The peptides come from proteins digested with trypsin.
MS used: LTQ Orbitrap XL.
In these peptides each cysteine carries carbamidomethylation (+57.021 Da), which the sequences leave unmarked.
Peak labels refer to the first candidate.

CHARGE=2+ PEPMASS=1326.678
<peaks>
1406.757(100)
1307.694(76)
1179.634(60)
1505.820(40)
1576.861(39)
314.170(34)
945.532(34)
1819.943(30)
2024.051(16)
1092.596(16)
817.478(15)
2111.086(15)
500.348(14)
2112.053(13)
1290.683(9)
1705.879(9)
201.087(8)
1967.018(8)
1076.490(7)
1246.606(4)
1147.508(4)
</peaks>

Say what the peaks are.
500.348,y4
817.478,y7
945.532,y9
1092.596,y10
1179.634,y11
1307.694,y12
1406.757,y13
1505.820,y14
1576.861,y15
1705.879,y16
1819.943,y17
1967.018,y18
2024.051,y19
2111.086,y20
201.087,b2
314.170,b3
1076.490,b10
1147.508,b11
1246.606,b12
1290.683,y12-NH3

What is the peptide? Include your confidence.
AELVESGFNEAVVQSFGATTDLLVR (very high)